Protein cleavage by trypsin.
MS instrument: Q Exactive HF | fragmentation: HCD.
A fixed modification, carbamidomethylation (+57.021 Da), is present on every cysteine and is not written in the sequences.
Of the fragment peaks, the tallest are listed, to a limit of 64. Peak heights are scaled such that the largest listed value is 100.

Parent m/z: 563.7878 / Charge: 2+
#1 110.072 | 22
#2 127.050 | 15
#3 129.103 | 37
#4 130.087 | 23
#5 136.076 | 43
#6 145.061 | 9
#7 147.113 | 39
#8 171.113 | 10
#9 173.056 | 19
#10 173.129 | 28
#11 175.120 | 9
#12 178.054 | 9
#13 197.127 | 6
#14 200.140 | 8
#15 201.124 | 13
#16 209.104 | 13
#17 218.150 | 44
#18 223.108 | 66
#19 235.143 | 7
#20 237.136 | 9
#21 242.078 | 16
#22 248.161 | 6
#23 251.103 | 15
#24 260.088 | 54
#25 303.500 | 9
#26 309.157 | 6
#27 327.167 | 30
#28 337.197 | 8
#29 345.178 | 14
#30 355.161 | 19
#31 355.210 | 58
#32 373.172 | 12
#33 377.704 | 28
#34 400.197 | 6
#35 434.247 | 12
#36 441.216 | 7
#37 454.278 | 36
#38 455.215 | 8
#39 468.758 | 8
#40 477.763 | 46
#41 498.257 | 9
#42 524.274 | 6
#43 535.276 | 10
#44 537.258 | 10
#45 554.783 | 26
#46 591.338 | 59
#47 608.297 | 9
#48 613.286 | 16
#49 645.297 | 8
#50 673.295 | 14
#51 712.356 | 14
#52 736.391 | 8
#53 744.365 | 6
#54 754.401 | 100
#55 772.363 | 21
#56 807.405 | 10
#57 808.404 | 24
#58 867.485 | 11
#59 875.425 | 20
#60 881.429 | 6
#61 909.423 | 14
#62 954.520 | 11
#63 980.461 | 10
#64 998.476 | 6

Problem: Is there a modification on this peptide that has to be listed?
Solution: Modifications to report: none.

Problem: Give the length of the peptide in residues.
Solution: Length: 10 residues.

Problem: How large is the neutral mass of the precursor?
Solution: Computed: 1125.561 Da. Method: (m/z − 1.00728) × 2.

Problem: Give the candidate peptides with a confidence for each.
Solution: GDSIYHVHAK
Reliability: very high

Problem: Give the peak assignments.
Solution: 147.113 y1, 218.150 y2, 355.210 y3, 454.278 y4, 591.338 y5, 754.401 y6, 377.704 y6 2+, 867.485 y7, 434.247 y7 2+, 954.520 y8, 477.763 y8 2+, 535.276 y9 2+, 173.056 b2, 260.088 b3, 373.172 b4, 673.295 b6, 772.363 b7, 909.423 b8, 455.215 b8 2+, 980.461 b9, 129.103 y1-H2O, 130.087 y1-NH3, 200.140 y2-H2O, 201.124 y2-NH3, 337.197 y3-H2O, 468.758 y8-H2O 2+, 242.078 b3-H2O, 355.161 b4-H2O, 145.061 a2, 345.178 a4, 645.297 a6, 744.365 a7, 881.429 a8, 554.783 precursor-H2O 2+, 209.104 internal HA, 237.136 internal HV, 400.197 internal YHV, 537.258 internal YHVH, 110.072 immonium H, 136.076 immonium Y

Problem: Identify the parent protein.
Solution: Sugar phosphate isomerase/epimerase (DFP98_10630, A0A3D9KDE8, Cohnella phaseoli), residues 224 to 233.